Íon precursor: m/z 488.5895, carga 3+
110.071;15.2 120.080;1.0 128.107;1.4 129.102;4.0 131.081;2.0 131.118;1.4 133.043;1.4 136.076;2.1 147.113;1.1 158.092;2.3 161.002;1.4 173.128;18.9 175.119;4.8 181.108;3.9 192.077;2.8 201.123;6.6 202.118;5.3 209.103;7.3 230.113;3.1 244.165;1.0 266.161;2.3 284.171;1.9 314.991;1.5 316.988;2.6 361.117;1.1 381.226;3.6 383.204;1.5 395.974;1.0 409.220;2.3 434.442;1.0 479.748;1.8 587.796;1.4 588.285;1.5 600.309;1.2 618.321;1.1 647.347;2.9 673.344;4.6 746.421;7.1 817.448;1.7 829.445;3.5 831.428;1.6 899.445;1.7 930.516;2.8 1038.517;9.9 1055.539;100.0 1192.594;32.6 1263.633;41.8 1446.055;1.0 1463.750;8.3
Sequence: SLAHPERPQLC(cam)R
P(correct): 99%
Formula: C61H102N22O18S | Theoretical neutral mass: 1462.7463 Da | Error: +0.2 ppm | Share of listed intensity explained: 83% | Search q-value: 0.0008 | Observed mass: 1462.747 Da | Residues the ladder does not order: S1-L2, P8-C11
Peaks accounted for: y8+ 1055.54; y10+ 1263.63; y9+ 1192.59; a2+ 173.13; H immonium 110.07; y8-NH3+ 1038.52; p+ 1463.75; AH internal 209.10; b2+ 201.12; y1+ 175.12; y5+ 673.34; AH-CO internal 181.11; a4+ 381.23; y6+ 829.45; y1-NH3+ 158.09; b4+ 409.22; y7++ 479.75; PER internal 383.20; y9-NH3++ 588.29; y9-H2O++ 587.80; C(cam) immonium 133.04; a3+ 244.17

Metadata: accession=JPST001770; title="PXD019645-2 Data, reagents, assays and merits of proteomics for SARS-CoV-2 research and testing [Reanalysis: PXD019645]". Protease: trypsin. Acquisition was done on Orbitrap Fusion Lumos.